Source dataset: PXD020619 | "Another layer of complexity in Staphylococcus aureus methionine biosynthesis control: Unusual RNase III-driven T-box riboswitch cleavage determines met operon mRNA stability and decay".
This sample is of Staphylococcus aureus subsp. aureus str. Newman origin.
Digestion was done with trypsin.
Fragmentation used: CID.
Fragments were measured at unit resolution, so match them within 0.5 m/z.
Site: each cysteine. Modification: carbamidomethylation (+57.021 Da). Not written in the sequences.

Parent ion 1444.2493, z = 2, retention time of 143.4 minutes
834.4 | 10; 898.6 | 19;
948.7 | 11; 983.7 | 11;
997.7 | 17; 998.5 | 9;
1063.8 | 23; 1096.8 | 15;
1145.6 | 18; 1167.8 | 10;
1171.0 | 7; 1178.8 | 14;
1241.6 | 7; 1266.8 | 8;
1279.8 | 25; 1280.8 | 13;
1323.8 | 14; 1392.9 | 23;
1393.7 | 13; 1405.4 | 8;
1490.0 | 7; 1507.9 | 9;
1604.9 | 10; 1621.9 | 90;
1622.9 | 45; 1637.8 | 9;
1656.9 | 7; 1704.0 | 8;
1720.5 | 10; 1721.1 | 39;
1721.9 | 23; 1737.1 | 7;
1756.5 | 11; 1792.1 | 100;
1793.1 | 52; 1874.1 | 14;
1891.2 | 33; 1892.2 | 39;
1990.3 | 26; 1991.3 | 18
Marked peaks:
- 1792.1: y16
- 1621.9: y14
- 1793.1: y16+i
- 1622.9: y14+i
- 1892.2: y17+i
- 1721.1: y15
- 1891.2: y17
- 1990.3: y18
- 1279.8: y11
- 1721.9: y15+i
- 1392.9: y12
- 1063.8: y9
- 898.6: b8
- 1991.3: y18+i
- 997.7: b9
- 1096.8: b10
- 1874.1: y17-NH3
- 1323.8: y24²⁺
- 1178.8: y10
- 1393.7: y12+i
- 1280.8: y11+i
- 948.7: y8
- 1604.9: y14-NH3
- 1167.8: b11
- 998.5: b9+i
- 1507.9: y13
- 1704.0: y15-NH3
- 1266.8: b12
- 1490.0: y13-H2O
Leading candidate: IQEVEGLEVVAVNDLTDDDMLAHLLK[Label:13C(6)15N(2)], high
Modifications: a heavy SILAC label on K26 | Calculated mass: 2886.4776 Da | Error: +2.2 ppm | Share of listed intensity explained: 87% | Precursor neutral mass: 2886.484 Da | Residues whose order the peaks leave open: I1-Q2, E3-E8, D19-K26